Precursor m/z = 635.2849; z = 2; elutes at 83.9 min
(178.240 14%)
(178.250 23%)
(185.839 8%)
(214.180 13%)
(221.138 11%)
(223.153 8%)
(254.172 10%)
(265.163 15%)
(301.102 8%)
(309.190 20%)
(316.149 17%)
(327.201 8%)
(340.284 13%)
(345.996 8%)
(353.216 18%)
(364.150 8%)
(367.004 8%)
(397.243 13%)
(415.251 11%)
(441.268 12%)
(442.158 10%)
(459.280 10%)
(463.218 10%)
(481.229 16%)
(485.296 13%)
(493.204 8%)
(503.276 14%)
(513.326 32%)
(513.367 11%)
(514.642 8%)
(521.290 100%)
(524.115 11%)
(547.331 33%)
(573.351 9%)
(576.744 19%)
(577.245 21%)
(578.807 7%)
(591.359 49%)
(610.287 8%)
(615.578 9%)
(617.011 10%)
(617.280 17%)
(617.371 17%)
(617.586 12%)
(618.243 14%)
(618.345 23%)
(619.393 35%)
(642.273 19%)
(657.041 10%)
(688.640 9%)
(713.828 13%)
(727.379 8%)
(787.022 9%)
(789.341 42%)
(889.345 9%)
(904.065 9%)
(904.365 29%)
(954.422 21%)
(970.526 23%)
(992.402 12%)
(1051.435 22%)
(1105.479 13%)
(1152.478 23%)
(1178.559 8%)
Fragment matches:
481.229 y4
954.422 y8
316.149 b3 +SLD
642.273 b6 +PND
789.341 b7 +F
904.365 b8 +D
1051.435 b9 +F
1152.478 b10 +T
463.218 y4-H2O
610.287 y5-H2O
Proposed peptide: SLDPNDFDFTV [0.99]
PTMs: none
Elemental formula: C57H80N12O21
Calculated mass: 1268.5561 Da
Precursor error: -0.7 ppm
Matched intensity: 20%
Bond coverage: 6 of 10
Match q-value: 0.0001
Source protein: Methyl-CpG-binding protein 2 (MECP2, P51608)
Protein's organism: Homo sapiens
Observed mass: 1268.555 Da

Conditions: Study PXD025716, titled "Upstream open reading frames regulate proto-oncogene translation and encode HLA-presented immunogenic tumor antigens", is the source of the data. Species sampled: Homo sapiens. Experimental condition: material: CD34-enriched hematopoietic progenitor cells from mobilized blood; clinical group: benign (no hematological malignancy); extract: HLA class I peptides (W6/32 immunoaffinity); method: nano-LC-MS/MS, Orbitrap Fusion Lumos, CID, positive. Digestion protocol: none (no protease). Fragmentation type: CID.